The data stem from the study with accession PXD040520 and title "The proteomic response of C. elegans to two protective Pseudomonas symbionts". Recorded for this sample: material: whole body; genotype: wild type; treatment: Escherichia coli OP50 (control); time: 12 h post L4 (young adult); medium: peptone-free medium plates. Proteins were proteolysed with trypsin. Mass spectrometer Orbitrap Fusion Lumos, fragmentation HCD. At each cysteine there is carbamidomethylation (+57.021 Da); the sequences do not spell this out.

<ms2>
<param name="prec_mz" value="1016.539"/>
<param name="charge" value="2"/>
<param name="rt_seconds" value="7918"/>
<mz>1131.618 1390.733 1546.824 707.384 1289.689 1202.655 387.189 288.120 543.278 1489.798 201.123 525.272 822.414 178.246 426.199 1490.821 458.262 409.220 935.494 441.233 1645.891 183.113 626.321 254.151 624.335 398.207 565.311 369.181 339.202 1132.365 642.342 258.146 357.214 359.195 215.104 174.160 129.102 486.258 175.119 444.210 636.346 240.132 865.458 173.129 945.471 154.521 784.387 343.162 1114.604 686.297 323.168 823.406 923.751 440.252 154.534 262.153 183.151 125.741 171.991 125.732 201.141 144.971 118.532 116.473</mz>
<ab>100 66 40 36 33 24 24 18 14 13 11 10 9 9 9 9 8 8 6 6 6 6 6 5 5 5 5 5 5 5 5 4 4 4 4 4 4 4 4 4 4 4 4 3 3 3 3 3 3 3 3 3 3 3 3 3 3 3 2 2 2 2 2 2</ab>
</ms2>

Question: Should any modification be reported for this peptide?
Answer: Yes, it carries deamidation on N14.

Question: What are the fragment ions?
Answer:
ion	m/z
y1 +R	175.119
y2 +S	262.153
y3 +F	409.220
y5 +GV	565.311
y6 +A	636.346
y7 +A	707.384
y8 +N[+0.9840]	822.414
y9 +I	935.494
y11 +PV	1131.618
y12 +A	1202.655
y13 +S	1289.689
y14 +T	1390.733
y15 +V	1489.798
y16 +G	1546.824
y17 +V	1645.891
b2 +VT	201.123
b4 +AD	387.189
b5 +V	486.258
b6 +G	543.278
b7 +V	642.342
b2-H2O	183.113
b3-H2O	254.151
b4-H2O	369.181
b6-H2O	525.272
b7-H2O	624.335
a2	173.129
a4	359.195
a5	458.262
internal DV	215.104
internal GVT-H2O	240.132
internal GVT	258.146
internal TAD	288.120
internal ADVG	343.162
internal VGVT	357.214

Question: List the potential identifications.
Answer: VTADVGVTSAPVIN[+0.9840]AAGVFSR [confident, 99%]

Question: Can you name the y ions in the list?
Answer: y1, y2, y3, y5, y6, y7, y8, y9, y11, y12, y13, y14, y15, y16 and y17.

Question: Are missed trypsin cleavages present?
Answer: Count: 0.